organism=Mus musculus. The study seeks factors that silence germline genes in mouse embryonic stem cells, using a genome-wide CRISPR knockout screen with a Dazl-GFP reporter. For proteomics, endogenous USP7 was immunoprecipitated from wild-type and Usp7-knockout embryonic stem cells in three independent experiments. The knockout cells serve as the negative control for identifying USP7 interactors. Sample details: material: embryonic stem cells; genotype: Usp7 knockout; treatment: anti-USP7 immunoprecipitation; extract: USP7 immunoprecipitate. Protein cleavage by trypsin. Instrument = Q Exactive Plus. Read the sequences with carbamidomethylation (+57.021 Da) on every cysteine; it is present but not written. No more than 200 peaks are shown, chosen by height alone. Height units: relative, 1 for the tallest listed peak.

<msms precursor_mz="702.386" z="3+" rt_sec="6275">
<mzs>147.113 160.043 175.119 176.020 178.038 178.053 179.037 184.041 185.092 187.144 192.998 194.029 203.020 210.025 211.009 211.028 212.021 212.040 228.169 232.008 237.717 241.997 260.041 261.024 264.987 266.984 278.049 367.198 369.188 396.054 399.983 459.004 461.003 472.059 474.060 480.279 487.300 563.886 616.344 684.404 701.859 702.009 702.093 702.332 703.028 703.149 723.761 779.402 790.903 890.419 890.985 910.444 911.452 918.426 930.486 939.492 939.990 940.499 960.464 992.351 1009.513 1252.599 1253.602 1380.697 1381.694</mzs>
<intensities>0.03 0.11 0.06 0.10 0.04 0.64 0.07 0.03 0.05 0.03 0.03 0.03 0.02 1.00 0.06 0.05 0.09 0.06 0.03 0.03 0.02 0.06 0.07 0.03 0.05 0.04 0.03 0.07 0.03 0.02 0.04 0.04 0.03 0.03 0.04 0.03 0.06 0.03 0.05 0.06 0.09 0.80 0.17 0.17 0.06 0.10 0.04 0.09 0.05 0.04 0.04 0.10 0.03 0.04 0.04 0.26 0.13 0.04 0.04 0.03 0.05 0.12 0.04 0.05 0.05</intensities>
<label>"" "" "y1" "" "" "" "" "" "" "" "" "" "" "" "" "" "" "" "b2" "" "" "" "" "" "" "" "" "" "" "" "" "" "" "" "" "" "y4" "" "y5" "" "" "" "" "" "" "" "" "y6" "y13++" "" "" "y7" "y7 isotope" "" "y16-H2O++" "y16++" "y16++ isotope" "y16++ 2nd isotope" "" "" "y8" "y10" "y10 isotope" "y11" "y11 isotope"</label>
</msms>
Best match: VKPSISIKDQVMYEALQR
Certainty: 0.99
Modified residues: none
Elemental formula: C93H157N25O28S
Explained intensity: 21%
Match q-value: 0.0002
Organism: Mus musculus